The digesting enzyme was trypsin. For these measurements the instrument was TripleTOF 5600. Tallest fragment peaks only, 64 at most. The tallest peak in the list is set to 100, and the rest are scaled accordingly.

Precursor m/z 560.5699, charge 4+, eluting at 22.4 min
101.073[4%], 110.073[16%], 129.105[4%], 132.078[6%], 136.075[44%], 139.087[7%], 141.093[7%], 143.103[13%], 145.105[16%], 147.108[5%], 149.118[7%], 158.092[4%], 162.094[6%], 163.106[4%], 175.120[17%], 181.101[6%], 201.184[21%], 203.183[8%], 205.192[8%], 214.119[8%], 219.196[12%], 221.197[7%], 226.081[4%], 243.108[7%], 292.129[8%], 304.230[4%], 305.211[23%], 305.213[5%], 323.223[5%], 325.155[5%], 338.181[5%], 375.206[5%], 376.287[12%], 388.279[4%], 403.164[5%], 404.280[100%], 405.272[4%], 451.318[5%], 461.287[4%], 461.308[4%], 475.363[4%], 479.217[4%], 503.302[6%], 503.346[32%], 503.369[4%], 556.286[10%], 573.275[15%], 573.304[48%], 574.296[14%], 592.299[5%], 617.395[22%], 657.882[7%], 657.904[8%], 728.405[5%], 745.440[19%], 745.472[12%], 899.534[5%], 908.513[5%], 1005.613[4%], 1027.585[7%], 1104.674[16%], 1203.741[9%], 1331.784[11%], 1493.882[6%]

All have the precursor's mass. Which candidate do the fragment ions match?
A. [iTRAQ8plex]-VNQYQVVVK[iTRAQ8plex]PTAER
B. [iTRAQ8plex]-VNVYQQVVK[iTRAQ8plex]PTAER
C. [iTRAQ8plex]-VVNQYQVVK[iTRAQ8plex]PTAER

C.

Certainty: probable, 90%
Peak assignments: {"404.280": "b1", "573.304": "y5", "136.075": "immonium Y", "503.346": "b2", "617.395": "b3", "745.440": "b4", "175.120": "y1", "1104.674": "y7", "376.287": "a1", "1331.784": "y9", "1203.741": "y8", "214.119": "internal VN", "292.129": "internal QY", "243.108": "internal NQ", "657.882": "y9-17^2", "503.302": "y6^2", "305.213": "whole tag", "908.513": "b5", "158.092": "y1-17", "1005.613": "y6", "475.363": "a2"}